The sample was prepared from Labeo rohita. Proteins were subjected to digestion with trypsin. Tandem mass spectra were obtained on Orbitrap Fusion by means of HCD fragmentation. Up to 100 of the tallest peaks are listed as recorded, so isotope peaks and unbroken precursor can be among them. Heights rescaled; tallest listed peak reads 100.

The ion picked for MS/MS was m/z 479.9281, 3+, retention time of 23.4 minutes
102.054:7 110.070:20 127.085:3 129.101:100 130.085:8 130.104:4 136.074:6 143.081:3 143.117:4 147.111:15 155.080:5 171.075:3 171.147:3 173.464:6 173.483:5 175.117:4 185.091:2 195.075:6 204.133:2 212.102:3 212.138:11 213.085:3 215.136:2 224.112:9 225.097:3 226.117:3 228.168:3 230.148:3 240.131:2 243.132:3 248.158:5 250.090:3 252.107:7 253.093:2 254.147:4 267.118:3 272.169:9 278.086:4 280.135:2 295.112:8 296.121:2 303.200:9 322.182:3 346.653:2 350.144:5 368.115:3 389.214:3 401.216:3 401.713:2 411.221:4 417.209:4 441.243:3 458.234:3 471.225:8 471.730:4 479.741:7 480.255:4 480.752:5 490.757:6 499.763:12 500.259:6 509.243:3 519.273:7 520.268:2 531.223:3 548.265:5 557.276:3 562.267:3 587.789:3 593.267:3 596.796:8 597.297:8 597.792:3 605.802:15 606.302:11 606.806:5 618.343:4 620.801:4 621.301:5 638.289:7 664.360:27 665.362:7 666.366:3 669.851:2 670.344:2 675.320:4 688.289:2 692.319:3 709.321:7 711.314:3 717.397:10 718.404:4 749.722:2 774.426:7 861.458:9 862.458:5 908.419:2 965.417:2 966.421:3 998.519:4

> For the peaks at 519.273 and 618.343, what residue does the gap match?
The observed gap, 99.070, agrees with the residue mass of valine (V), 99.068.

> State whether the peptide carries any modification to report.
No.

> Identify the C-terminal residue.
The residue is lysine (K).

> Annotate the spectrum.
y1	147.111
y3	303.200
y5	519.273
y6	618.343
y8	774.426
y9	861.458
y10	998.519
y10^2+	499.763
y11^2+	557.276
y12^2+	605.802
y13^2+	669.851
b2	228.168
b12^2+	596.796
y1-H2O	129.101
y1-NH3	130.085
y10-H2O^2+	490.757
y11-H2O^2+	548.265
b12-H2O^2+	587.789
int PDH	350.144
int PDHSGV	593.267
Imm-H	110.070
y1-H2O M+1	130.104
b12^2+ M+1	597.297
y12^2+ M+1	606.302
y12^2+ M+2	606.806
y9 M+1	862.458

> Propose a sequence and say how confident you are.
#1 VKPDHSGVVTDGVK (very high, 99%)